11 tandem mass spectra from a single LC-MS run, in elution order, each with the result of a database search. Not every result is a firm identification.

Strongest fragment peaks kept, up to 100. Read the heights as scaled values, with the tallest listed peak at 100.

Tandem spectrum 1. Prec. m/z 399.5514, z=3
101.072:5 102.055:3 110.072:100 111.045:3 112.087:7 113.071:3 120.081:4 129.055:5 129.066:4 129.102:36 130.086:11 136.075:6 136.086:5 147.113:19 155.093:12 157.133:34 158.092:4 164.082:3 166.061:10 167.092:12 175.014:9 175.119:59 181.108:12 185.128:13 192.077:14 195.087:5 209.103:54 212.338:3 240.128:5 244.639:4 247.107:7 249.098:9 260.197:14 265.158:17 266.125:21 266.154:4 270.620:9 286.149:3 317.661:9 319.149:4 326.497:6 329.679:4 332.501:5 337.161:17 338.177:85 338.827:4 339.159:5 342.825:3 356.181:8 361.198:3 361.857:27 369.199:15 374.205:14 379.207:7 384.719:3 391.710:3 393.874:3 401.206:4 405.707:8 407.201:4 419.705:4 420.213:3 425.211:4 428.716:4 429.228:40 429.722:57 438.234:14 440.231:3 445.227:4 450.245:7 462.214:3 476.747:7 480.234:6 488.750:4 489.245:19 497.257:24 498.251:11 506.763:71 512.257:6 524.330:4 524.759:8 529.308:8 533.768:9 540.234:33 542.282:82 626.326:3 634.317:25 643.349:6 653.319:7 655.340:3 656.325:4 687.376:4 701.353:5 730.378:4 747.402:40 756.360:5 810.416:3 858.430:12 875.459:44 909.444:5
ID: IAHQLHQH(cam)R (confidence 0.75)
Annotation:
m/z 175.12: y1
m/z 369.20: y2
m/z 497.26: y3
m/z 634.32: y4
m/z 317.66: y4^2+
m/z 747.40: y5
m/z 374.21: y5^2+
m/z 875.46: y6
m/z 438.23: y6^2+
m/z 506.76: y7^2+
m/z 338.18: y7^3+
m/z 542.28: y8^2+
m/z 361.86: y8^3+
m/z 185.13: b2
m/z 450.25: b4
m/z 158.09: y1-17
m/z 480.23: y3-17
m/z 730.38: y5-17
m/z 858.43: y6-17
m/z 429.72: y6-17^2+
m/z 498.25: y7-17^2+
m/z 533.77: y8-17^2+
m/z 157.13: a2
m/z 393.87: precursor-17^3+
m/z 181.11: internal-AH-28
m/z 209.10: internal-AH
m/z 266.13: internal-HQ
m/z 337.16: internal-AHQ
m/z 379.21: internal-HQL
m/z 101.07: immonium Q
m/z 110.07: immonium H
m/z 112.09: immonium R-17

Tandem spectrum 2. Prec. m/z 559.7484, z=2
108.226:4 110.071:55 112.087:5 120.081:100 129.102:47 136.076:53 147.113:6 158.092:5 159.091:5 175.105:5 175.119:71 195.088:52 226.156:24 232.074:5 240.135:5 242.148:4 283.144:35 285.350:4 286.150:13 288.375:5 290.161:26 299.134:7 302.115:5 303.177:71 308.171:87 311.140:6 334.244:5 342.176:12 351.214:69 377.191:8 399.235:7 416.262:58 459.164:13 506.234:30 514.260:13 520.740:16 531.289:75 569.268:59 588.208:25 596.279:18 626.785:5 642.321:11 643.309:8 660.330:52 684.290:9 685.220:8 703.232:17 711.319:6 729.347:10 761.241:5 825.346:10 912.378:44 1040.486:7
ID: HGIC(triox)EDLQR (confidence 0.90)
Annotation:
m/z 175.12: y1
m/z 303.18: y2
m/z 416.26: y3
m/z 531.29: y4
m/z 660.33: y5
m/z 195.09: b2
m/z 308.17: b3
m/z 459.16: b4
m/z 588.21: b5
m/z 703.23: b6
m/z 158.09: y1-17
m/z 286.15: y2-17
m/z 399.24: y3-17
m/z 514.26: y4-17
m/z 642.32: y5-18
m/z 643.31: y5-17
m/z 290.16: b3-18
m/z 685.22: b6-18
m/z 242.15: internal-LQ
m/z 110.07: immonium H
m/z 112.09: immonium R-17

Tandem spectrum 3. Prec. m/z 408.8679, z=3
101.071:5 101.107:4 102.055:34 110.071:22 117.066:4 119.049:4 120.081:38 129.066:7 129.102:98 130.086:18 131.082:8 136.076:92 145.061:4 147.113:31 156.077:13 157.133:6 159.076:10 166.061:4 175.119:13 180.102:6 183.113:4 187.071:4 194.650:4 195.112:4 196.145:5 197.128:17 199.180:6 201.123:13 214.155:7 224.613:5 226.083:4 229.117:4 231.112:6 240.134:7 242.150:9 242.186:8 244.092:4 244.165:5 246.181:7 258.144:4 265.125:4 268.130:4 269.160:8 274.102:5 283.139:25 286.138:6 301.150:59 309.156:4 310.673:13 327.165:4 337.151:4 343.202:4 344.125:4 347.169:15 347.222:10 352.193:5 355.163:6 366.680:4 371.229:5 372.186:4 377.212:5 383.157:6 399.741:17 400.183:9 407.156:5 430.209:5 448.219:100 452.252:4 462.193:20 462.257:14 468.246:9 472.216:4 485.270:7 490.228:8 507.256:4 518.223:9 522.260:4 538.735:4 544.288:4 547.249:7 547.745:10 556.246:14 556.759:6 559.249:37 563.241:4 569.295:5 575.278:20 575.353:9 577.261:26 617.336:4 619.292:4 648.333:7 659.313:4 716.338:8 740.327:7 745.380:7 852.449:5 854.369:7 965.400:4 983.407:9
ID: IKENYEFN(-nh3)GK (confidence 0.75)
Annotation:
m/z 147.11: y1
m/z 301.15: y3
m/z 448.22: y4
m/z 224.61: y4^2+
m/z 577.26: y5
m/z 740.33: y6
m/z 854.37: y7
m/z 983.41: y8
m/z 242.19: b2
m/z 371.23: b3
m/z 485.27: b4
m/z 648.33: b5
m/z 129.10: y1-18
m/z 130.09: y1-17
m/z 283.14: y3-18
m/z 430.21: y4-18
m/z 559.25: y5-18
m/z 965.40: y8-18
m/z 547.25: y9-18^2+
m/z 547.75: y9-17^2+
m/z 468.25: b4-17
m/z 226.08: internal-EN-18
m/z 240.13: internal-KE-18
m/z 244.09: internal-EN
m/z 258.14: internal-KE
m/z 372.19: internal-KEN
m/z 407.16: internal-ENY
m/z 101.11: immonium K
m/z 102.06: immonium E
m/z 120.08: immonium F
m/z 136.08: immonium Y

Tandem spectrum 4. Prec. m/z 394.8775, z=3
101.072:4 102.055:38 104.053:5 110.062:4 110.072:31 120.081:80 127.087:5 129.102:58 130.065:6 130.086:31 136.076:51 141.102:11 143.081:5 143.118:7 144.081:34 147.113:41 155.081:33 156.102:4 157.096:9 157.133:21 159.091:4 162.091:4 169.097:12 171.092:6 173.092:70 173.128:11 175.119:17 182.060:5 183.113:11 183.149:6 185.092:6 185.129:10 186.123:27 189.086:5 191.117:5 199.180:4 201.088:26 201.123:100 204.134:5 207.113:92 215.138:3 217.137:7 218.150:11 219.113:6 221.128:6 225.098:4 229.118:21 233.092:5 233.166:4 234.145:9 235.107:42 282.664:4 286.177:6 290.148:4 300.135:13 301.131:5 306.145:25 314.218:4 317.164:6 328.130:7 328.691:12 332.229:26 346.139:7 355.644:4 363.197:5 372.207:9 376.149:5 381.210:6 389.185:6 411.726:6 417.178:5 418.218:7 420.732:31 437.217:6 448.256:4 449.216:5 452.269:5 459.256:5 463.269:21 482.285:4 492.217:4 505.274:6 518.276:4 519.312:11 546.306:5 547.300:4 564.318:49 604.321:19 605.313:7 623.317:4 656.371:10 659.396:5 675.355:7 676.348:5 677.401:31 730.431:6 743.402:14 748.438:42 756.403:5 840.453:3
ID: AESFALTMK(cam)K (confidence 0.75)
Annotation:
m/z 147.11: y1
m/z 332.23: y2
m/z 463.27: y3
m/z 564.32: y4
m/z 282.66: y4^2+
m/z 677.40: y5
m/z 748.44: y6
m/z 448.26: y7^2+
m/z 201.09: b2
m/z 129.10: y1-18
m/z 130.09: y1-17
m/z 314.22: y2-18
m/z 546.31: y4-18
m/z 659.40: y5-18
m/z 730.43: y6-18
m/z 417.18: b4-18
m/z 173.09: a2
m/z 286.18: internal-ALT
m/z 306.15: internal-SFA
m/z 102.06: immonium E
m/z 104.05: immonium M
m/z 120.08: immonium F

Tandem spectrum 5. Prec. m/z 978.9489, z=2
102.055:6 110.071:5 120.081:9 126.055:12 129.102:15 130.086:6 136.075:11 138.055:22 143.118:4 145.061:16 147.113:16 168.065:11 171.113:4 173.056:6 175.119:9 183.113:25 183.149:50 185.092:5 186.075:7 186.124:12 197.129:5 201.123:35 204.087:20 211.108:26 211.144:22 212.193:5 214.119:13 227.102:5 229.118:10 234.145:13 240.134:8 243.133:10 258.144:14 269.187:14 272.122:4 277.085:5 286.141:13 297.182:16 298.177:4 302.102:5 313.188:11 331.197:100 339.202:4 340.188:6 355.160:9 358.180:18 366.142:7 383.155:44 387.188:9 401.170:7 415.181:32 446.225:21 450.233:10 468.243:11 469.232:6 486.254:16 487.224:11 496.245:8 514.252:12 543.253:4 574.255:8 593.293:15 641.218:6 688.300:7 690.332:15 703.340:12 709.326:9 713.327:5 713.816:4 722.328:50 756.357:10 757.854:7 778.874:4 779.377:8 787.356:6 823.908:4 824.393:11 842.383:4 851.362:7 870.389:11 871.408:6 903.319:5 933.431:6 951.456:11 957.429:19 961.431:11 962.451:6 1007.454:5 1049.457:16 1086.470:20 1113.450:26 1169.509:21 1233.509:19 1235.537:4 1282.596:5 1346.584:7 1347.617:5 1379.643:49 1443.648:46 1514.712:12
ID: EVN(deam)GLPIM(ox)ESNYFDPSK (confidence 0.98)
Annotation:
m/z 147.11: y1
m/z 234.15: y2
m/z 331.20: y3
m/z 446.23: y4
m/z 593.29: y5
m/z 756.36: y6
m/z 870.39: y7
m/z 957.43: y8
m/z 1086.47: y9
m/z 1233.51: y10
m/z 1346.58: y11
m/z 1443.65: y12
m/z 722.33: y12^2+
m/z 778.87: y13^2+
m/z 229.12: b2
m/z 401.17: b4
m/z 514.25: b5
m/z 129.10: y1-18
m/z 130.09: y1-17
m/z 313.19: y3-18
m/z 1169.51: y10-64
m/z 1282.60: y11-64
m/z 1379.64: y12-64
m/z 690.33: y12-64^2+
m/z 713.33: y12-18^2+
m/z 713.82: y12-17^2+
m/z 211.11: b2-18
m/z 383.16: b4-18
m/z 496.25: b5-18
m/z 102.06: a1
m/z 201.12: a2
m/z 486.25: a5
m/z 143.12: internal-GL-28
m/z 145.06: internal-N(deam)G-28
m/z 171.11: internal-GL
m/z 173.06: internal-N(deam)G
m/z 183.15: internal-LP-28
m/z 185.09: internal-PS
m/z 211.14: internal-LP
m/z 272.12: internal-VN(deam)G
m/z 277.09: internal-M(ox)E
m/z 286.14: internal-N(deam)GL
m/z 358.18: internal-PIM(ox)
m/z 487.22: internal-PIM(ox)E
m/z 574.26: internal-PIM(ox)ES
m/z 688.30: internal-PIM(ox)ESN
m/z 120.08: immonium F
m/z 136.08: immonium Y

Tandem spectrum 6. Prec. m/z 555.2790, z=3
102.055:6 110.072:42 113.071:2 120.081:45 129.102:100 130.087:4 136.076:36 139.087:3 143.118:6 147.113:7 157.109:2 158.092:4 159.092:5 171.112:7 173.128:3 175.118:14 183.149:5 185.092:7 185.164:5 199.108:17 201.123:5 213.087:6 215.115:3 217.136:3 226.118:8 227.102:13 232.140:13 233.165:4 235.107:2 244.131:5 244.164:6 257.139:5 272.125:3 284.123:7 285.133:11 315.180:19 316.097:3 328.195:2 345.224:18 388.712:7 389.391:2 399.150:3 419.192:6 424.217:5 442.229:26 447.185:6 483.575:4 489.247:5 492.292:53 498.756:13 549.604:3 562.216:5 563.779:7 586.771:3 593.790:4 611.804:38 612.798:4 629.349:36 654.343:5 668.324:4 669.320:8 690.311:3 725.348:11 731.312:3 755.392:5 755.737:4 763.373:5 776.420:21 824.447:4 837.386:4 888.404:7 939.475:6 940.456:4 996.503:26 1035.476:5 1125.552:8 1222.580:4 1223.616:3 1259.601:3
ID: (fo)-GIKDPEGYFHFIGR (confidence 0.85)
Annotation:
m/z 175.12: y1
m/z 232.14: y2
m/z 345.22: y3
m/z 492.29: y4
m/z 629.35: y5
m/z 315.18: y5^2+
m/z 776.42: y6
m/z 388.71: y6^2+
m/z 939.48: y7
m/z 996.50: y8
m/z 498.76: y8^2+
m/z 1125.55: y9
m/z 611.80: y10^2+
m/z 669.32: y11^2+
m/z 489.25: y12^3+
m/z 199.11: b2
m/z 442.23: b4
m/z 668.32: b6
m/z 725.35: b7
m/z 888.40: b8
m/z 1035.48: b9
m/z 586.77: b10^2+
m/z 157.11: y1-18
m/z 158.09: y1-17
m/z 215.12: y2-17
m/z 328.20: y3-17
m/z 424.22: b4-18
m/z 171.11: a2
m/z 549.60: precursor-17^3+
m/z 185.09: internal-DP-28
m/z 213.09: internal-DP
m/z 227.10: internal-PE
m/z 244.13: internal-KD
m/z 257.14: internal-FH-28
m/z 284.12: internal-PEG
m/z 285.13: internal-FH
m/z 399.15: internal-DPEG
m/z 447.19: internal-PEGY
m/z 731.31: internal-PEGYFH
m/z 102.06: immonium E
m/z 110.07: immonium H
m/z 120.08: immonium F
m/z 136.08: immonium Y

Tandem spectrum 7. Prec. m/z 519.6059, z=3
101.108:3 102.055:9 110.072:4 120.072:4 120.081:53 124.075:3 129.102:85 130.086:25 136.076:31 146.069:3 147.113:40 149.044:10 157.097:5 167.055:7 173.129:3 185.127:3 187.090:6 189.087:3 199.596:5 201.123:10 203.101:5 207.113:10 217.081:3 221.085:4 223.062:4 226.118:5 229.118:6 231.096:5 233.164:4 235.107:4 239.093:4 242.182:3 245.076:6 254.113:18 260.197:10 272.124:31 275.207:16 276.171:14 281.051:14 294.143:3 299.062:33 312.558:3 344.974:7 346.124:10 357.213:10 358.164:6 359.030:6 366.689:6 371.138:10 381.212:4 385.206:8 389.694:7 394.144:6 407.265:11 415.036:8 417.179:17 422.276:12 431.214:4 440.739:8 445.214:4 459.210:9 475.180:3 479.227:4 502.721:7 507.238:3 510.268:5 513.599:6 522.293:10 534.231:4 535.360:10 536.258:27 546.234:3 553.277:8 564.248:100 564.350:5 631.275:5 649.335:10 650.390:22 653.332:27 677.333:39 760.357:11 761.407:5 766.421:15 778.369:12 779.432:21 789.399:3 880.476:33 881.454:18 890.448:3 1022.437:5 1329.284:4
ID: M(ox)LS(-h2o)SFLTEDLFKK (confidence 0.45); M(ox)LSS(-h2o)FLTEDLFKK (confidence 0.40)
Annotation for the leading candidate:
m/z 147.11: y1
m/z 275.21: y2
m/z 422.28: y3
m/z 535.36: y4
m/z 650.39: y5
m/z 779.43: y6
m/z 880.48: y7
m/z 440.74: y7^2+
m/z 417.18: b4
m/z 564.25: b5
m/z 677.33: b6
m/z 1022.44: b9
m/z 129.10: y1-18
m/z 130.09: y1-17
m/z 381.21: y6-18^2+
m/z 546.23: b5-18
m/z 649.34: a6
m/z 513.60: precursor-18^3+
m/z 201.12: internal-DL-28
m/z 203.10: internal-TE-28
m/z 207.11: internal-SF-28
m/z 217.08: internal-ED-28
m/z 229.12: internal-DL
m/z 231.10: internal-TE
m/z 235.11: internal-SF
m/z 245.08: internal-ED
m/z 276.17: internal-FK
m/z 346.12: internal-TED
m/z 459.21: internal-LTED
m/z 101.11: immonium K
m/z 102.06: immonium E
m/z 120.08: immonium F

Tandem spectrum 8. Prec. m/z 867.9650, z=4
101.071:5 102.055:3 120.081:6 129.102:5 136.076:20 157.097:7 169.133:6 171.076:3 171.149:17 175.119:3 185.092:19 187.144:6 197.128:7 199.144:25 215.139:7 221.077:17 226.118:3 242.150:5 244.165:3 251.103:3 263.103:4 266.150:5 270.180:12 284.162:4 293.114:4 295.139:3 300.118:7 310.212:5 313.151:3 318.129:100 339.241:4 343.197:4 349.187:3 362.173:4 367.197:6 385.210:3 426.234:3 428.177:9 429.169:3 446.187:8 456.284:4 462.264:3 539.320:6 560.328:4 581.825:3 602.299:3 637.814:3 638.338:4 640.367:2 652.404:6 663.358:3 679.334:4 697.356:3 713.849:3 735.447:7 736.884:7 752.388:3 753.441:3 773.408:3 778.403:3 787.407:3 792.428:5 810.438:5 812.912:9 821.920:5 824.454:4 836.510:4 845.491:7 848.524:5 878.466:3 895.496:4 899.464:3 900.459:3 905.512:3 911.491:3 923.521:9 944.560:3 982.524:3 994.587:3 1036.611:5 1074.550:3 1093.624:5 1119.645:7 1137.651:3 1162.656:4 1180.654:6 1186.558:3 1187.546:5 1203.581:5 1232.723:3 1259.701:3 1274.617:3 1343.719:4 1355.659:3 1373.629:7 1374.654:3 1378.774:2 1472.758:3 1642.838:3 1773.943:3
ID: VVAPLKLDQESYETSIPVSTPAGSLLLTIQPSD (confidence 0.90)
Annotation:
m/z 221.08: y2
m/z 318.13: y3
m/z 446.19: y4
m/z 773.41: y7
m/z 199.14: b2
m/z 270.18: b3
m/z 1093.62: b10
m/z 1180.65: b11
m/z 1343.72: b12
m/z 1472.76: b13
m/z 736.88: b13^2+
m/z 787.41: b14^2+
m/z 300.12: y3-18
m/z 428.18: y4-18
m/z 1162.66: b11-18
m/z 581.83: b11-18^2+
m/z 663.36: b12-18^2+
m/z 778.40: b14-18^2+
m/z 1642.84: b15-18
m/z 821.92: b15-18^2+
m/z 878.47: b16-18^2+
m/z 171.15: a2
m/z 157.10: internal-PS-28
m/z 169.13: internal-PV-28
m/z 185.09: internal-PS
m/z 187.14: internal-LT-28
m/z 197.13: internal-PV
m/z 215.14: internal-LT
m/z 226.12: internal-QP
m/z 242.15: internal-IQ
m/z 251.10: internal-SY
m/z 266.15: internal-PVS-18
m/z 284.16: internal-PVS
m/z 293.11: internal-YE
m/z 295.14: internal-QPS-18
m/z 310.21: internal-IPV
m/z 313.15: internal-QPS
m/z 339.24: internal-PLK
m/z 343.20: internal-TIQ
m/z 385.21: internal-PVST
m/z 426.23: internal-IQPS
m/z 456.28: internal-LTIQ
m/z 539.32: internal-PAGSLL
m/z 101.07: immonium Q
m/z 102.06: immonium E
m/z 136.08: immonium Y

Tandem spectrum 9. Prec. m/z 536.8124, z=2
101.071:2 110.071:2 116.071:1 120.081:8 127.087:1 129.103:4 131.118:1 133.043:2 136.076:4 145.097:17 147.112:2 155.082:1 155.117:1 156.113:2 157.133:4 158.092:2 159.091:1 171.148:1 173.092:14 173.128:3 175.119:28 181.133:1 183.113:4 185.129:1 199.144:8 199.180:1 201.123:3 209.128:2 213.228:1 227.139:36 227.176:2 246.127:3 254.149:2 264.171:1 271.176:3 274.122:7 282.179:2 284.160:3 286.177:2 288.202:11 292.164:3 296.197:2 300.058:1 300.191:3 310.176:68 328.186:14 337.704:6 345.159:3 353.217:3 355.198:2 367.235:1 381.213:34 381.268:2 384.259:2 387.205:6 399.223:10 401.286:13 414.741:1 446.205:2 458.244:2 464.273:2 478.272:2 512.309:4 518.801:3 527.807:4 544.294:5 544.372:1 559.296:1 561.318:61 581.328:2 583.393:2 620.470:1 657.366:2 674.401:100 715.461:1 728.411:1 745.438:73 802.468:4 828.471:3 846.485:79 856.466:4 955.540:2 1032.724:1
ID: (fo)-VVTALC(cam)LLR (confidence 0.80)
Annotation:
m/z 175.12: y1
m/z 288.20: y2
m/z 401.29: y3
m/z 561.32: y4
m/z 674.40: y5
m/z 337.70: y5^2+
m/z 745.44: y6
m/z 846.49: y7
m/z 227.14: b2
m/z 328.19: b3
m/z 399.22: b4
m/z 512.31: b5
m/z 158.09: y1-17
m/z 271.18: y2-17
m/z 384.26: y3-17
m/z 544.29: y4-17
m/z 728.41: y6-17
m/z 828.47: y7-18
m/z 414.74: y7-18^2+
m/z 464.27: y8-18^2+
m/z 209.13: b2-18
m/z 310.18: b3-18
m/z 381.21: b4-18
m/z 199.14: a2
m/z 300.19: a3
m/z 527.81: precursor-18^2+
m/z 145.10: internal-TA-28
m/z 155.08: internal-TA-18
m/z 157.13: internal-AL-28
m/z 173.09: internal-TA
m/z 173.13: internal-VT-28
m/z 183.11: internal-VT-18
m/z 185.13: internal-AL
m/z 199.18: internal-LL-28
m/z 201.12: internal-VT
m/z 227.18: internal-LL
m/z 246.13: internal-LC(cam)-28
m/z 274.12: internal-LC(cam)
m/z 286.18: internal-TAL
m/z 345.16: internal-ALC(cam)
m/z 387.21: internal-LC(cam)L
m/z 446.21: internal-TALC(cam)
m/z 458.24: internal-ALC(cam)L
m/z 133.04: immonium C(cam)

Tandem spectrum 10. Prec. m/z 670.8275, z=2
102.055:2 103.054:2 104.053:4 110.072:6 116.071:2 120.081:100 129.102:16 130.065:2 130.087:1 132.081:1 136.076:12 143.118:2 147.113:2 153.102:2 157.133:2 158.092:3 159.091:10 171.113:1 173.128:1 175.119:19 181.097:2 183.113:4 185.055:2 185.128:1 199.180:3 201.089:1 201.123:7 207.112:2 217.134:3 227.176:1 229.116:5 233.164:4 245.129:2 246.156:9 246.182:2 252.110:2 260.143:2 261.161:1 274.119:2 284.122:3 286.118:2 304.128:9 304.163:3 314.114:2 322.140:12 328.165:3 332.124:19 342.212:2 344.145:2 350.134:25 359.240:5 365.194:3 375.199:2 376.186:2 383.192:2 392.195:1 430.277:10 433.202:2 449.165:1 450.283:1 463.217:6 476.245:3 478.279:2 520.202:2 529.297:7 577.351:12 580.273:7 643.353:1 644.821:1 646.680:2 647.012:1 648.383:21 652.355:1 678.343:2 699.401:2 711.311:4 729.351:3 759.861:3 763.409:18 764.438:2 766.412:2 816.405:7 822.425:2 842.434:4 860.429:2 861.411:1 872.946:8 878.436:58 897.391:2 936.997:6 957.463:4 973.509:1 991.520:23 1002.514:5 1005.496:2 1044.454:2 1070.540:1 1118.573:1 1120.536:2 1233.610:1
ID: (fo)-SSFIDDAFALAR (confidence 0.85)
Annotation:
m/z 175.12: y1
m/z 246.16: y2
m/z 359.24: y3
m/z 430.28: y4
m/z 577.35: y5
m/z 648.38: y6
m/z 763.41: y7
m/z 878.44: y8
m/z 991.52: y9
m/z 350.13: b3
m/z 463.22: b4
m/z 158.09: y1-17
m/z 342.21: y3-17
m/z 860.43: y8-18
m/z 861.41: y8-17
m/z 973.51: y9-18
m/z 185.06: b2-18
m/z 332.12: b3-18
m/z 322.14: a3
m/z 157.13: internal-AL-28
m/z 185.13: internal-AL
m/z 201.12: internal-ID-28
m/z 229.12: internal-ID
m/z 233.16: internal-FI-28
m/z 261.16: internal-FI
m/z 344.15: internal-IDD
m/z 376.19: internal-FID
m/z 449.17: internal-DDAF
m/z 120.08: immonium F

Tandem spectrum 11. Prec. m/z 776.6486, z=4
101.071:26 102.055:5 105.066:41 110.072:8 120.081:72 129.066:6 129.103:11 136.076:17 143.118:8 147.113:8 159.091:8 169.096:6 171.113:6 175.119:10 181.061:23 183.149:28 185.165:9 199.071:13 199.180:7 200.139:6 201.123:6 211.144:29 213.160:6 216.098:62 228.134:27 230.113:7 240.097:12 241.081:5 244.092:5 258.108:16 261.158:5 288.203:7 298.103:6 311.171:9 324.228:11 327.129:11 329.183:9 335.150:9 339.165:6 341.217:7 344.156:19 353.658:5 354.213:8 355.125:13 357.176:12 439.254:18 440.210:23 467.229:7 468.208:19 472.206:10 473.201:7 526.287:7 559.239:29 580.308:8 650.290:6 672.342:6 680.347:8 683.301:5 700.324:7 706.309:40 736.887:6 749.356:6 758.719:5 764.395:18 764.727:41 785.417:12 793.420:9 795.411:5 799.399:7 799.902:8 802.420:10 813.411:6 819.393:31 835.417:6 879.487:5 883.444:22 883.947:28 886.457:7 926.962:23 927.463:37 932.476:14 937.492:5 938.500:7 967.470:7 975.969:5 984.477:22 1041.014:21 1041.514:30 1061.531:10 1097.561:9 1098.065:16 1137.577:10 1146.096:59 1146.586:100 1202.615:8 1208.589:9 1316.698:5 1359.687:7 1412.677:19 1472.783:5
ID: SQQEGGILPLLDSPAK(cam)GFFELLFSHC(cam)R (confidence 0.75)
Annotation:
m/z 175.12: y1
m/z 335.15: y2
m/z 472.21: y3
m/z 559.24: y4
m/z 706.31: y5
m/z 353.66: y5^2+
m/z 819.39: y6
m/z 932.48: y7
m/z 1061.53: y8
m/z 1208.59: y9
m/z 1412.68: y11
m/z 799.40: y12^2+
m/z 883.44: y14^2+
m/z 926.96: y15^2+
m/z 984.48: y16^2+
m/z 1041.01: y17^2+
m/z 1097.56: y18^2+
m/z 1146.10: y19^2+
m/z 764.40: y19^3+
m/z 1202.62: y20^2+
m/z 216.10: b2
m/z 344.16: b3
m/z 473.20: b4
m/z 700.32: b7
m/z 813.41: b8
m/z 1316.70: b24^2+
m/z 975.97: y16-17^2+
m/z 1137.58: y19-17^2+
m/z 199.07: b2-17
m/z 327.13: b3-17
m/z 683.30: b7-17
m/z 785.42: a8
m/z 143.12: internal-GI-28
m/z 169.10: internal-PA
m/z 171.11: internal-GI
m/z 183.15: internal-LP-28
m/z 211.14: internal-LP
m/z 228.13: internal-GGI
m/z 230.11: internal-QE-28
m/z 240.10: internal-QE-18
m/z 244.09: internal-EGG
m/z 258.11: internal-QE
m/z 261.16: internal-LF
m/z 324.23: internal-ILP
m/z 341.22: internal-GGIL
m/z 354.21: internal-PAK(cam)
m/z 357.18: internal-EGGI
m/z 439.25: internal-PLLD
m/z 526.29: internal-PLLDS
m/z 101.07: immonium Q
m/z 102.06: immonium E
m/z 110.07: immonium H
m/z 120.08: immonium F
m/z 764.73: y19^3+ 13C
m/z 799.90: y12^2+ 13C
m/z 883.95: y14^2+ 13C
m/z 927.46: y15^2+ 13C
m/z 1041.51: y17^2+ 13C
m/z 1098.07: y18^2+ 13C

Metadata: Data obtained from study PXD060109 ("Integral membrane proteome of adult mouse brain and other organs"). Source organism: Mus musculus. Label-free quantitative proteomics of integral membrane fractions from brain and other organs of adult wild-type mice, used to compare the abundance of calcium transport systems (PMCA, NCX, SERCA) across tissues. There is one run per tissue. Sample conditions: genotype: wild type; material: kidney; extract: integral membrane fraction (carbonate-extracted); time: adult. Proteins were subjected to digestion with trypsin.